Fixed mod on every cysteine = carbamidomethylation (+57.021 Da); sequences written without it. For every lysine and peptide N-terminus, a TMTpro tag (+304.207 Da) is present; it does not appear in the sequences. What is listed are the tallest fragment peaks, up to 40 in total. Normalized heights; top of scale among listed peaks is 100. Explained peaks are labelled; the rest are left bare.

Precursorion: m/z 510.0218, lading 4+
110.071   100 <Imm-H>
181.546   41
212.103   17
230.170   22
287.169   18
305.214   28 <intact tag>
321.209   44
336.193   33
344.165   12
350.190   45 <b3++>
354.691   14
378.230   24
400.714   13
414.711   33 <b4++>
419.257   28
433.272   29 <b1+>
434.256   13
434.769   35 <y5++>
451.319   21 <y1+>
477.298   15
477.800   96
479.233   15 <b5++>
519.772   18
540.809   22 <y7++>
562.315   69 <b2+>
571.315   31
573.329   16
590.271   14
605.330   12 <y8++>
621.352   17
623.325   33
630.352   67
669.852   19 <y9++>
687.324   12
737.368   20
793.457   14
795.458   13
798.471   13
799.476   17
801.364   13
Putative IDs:
1. QEHEEPDGGFRK | 99%
Modified residues: only the fixed ones
Molecular formula: C76[13C]14H139N21[15N]4O28
Intensity explained: 38%
Bonds covered: 7 of 11
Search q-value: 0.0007
Protein match: Protein phosphatase 1 regulatory subunit 12C (Ppp1r12c, Q3UMT1)
Taxon: Mus musculus
Likely also present: GGPGGPGGPGGPM[Oxidation]GR [z=3] - b2+ 419.257, b4+ 573.329, y6+ 590.271, b5+ 630.352, y7+ 687.324, y9+ 801.364

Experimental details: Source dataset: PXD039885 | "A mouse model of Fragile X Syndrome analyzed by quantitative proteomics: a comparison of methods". Sample from Mus musculus. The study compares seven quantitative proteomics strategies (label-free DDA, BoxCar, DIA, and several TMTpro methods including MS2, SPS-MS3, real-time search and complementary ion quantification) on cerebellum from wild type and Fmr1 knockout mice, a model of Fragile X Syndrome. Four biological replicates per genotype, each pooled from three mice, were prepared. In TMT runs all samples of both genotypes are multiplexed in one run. Experimental condition: material: cerebellum; tmt mix: wild type and Fmr1 knockout. The digesting enzyme was trypsin. Instrument and fragmentation method: Orbitrap Eclipse, HCD.